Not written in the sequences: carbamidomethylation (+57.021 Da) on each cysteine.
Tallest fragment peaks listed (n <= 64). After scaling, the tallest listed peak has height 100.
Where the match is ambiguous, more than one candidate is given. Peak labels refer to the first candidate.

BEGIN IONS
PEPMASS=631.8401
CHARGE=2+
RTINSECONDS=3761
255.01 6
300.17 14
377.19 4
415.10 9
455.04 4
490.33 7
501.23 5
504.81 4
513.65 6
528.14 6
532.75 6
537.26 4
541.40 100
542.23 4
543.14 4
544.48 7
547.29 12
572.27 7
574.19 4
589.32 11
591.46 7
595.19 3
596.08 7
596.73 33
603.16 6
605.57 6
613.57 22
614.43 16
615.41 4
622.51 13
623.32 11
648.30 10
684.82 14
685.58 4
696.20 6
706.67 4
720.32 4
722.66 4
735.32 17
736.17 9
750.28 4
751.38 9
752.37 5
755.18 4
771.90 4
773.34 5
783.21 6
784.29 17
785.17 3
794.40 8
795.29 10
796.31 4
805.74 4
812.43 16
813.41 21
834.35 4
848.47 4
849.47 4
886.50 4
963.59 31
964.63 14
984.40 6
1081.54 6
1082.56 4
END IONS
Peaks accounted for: y(3) = 377.19, y(4) = 490.33, y(5) = 547.29, y(6) = 648.30, y(7) = 735.32, y(8) = 848.47, y(9) = 963.59, b(2) = 300.17, b(3) = 415.10, b(7) = 773.34, b(8) = 886.50, y(7) iso1 = 736.17, y(9) iso1 = 964.63
Proposed peptides:
#1 LWDLSTGLTTR, 99%
Modifications: none
Formula: C56H91N15O18
Explained intensity: 23%
Order not shown by the fragments: L1-W2, T9-R11

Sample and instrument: enzyme=trypsin. Acquired with CID fragmentation. Fragment tolerance: 0.5 m/z.